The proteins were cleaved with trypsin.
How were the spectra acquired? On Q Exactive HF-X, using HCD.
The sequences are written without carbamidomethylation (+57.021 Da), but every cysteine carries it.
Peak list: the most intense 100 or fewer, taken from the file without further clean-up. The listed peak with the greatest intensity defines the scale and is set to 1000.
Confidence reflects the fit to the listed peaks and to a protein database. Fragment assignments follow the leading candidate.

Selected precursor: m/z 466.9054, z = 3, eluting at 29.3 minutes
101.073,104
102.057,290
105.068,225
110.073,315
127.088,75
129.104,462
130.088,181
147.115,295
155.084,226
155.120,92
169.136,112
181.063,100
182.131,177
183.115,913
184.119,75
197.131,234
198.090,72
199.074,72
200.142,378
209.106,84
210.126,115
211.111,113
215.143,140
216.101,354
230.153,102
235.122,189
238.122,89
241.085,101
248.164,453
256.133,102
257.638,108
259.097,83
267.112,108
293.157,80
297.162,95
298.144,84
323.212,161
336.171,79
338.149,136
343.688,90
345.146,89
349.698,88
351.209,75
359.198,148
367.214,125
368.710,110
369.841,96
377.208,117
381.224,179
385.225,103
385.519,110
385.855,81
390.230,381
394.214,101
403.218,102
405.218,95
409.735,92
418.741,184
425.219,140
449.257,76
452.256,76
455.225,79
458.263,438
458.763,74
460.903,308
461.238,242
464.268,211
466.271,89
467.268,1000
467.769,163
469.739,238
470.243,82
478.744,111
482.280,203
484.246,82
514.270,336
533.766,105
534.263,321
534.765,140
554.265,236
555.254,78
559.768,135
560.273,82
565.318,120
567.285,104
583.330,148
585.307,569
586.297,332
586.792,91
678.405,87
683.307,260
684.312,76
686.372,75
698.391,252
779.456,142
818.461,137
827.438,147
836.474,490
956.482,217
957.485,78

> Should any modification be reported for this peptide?
Negative.

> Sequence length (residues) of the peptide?
The peptide has 12 residues.

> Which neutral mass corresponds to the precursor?
1397.694 Da [(m/z − 1.00728) × 3].

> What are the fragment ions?
y1 +K = 147.115; y2 +T = 248.164; y3 +E = 377.208; y4 +H = 514.270; y4++ = 257.638; y5 +A = 585.307; y5++ = 293.157; y6 +I = 698.391; y6++ = 349.698; y7 +E = 827.438; y8 +E = 956.482; y8++ = 478.744; y10++ +SQ = 586.297; y1-H2O = 129.104; y1-NH3 = 130.088; y2-H2O = 230.153; y3-H2O = 359.198; y7-H2O++ = 405.218; y8-H2O++ = 469.739; y9-H2O++ = 533.766; y9-NH3++ = 534.263; b2-H2O = 210.126; b2-NH3 = 211.111; b3-H2O = 297.162; b3-NH3 = 298.144; b4-H2O = 425.219; b5-H2O = 554.265; b5-NH3 = 555.254; b6-H2O = 683.307; a1 = 101.073; a2 = 200.142; p-H2O+++ = 460.903; int(AHE) = 338.149; int(SQE) = 345.146; imm(E) = 102.057; imm(H) = 110.073; p-H2O+++ isotope = 461.238; y8-H2O++ isotope = 470.243; y9-NH3++ isotope = 534.765; b6-H2O isotope = 684.312; y8 isotope = 957.485

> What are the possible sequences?
QVSQEEIAHETK, 0.99

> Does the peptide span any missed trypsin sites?
No, none.

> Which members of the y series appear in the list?
y1, y2, y3, y4, y5, y6, y7, y8 and y10.

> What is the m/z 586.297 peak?
m/z 586.297 represents y10++, namely the last 10 residues (SQEEIAHETK), charge 2+.